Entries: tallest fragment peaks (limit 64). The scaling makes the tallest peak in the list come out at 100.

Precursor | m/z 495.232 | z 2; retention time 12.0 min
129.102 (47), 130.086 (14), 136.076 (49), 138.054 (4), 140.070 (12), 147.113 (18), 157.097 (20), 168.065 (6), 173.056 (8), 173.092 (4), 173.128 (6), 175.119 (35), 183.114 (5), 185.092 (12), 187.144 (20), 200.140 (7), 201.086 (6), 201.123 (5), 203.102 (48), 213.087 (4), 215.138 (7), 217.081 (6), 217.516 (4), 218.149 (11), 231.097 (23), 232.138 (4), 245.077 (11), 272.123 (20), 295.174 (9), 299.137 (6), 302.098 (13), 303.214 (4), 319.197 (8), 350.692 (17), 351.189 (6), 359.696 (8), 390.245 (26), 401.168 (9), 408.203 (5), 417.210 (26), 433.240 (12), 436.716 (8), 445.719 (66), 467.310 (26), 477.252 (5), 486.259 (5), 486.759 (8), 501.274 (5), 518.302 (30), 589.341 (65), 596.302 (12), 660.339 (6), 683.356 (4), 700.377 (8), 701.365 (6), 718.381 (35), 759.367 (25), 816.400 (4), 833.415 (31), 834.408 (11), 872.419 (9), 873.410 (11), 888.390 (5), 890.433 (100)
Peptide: TEYYNTAK
ID confidence: 99%
Modified residues: none
Cleavages seen: 6 of 7
Neutral mass: 988.449 Da
Peaks accounted for:
y1-H2O+ 129.102
y1-NH3+ 130.086
Imm-Y 136.076
y1+ 147.113
y2-H2O+ 200.140
y2-NH3+ 201.123
a2+ 203.102
b2-H2O+ 213.087
y2+ 218.149
b2+ 231.097
y3+ 319.197
y4+ 433.240
y5+ 596.302
y6+ 759.367

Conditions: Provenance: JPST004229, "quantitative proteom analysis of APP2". Material from Arabidopsis thaliana was analysed. The protein sample was treated with trypsin for digestion. The instrument in this experiment was Orbitrap Exploris 480; ions were fragmented by HCD.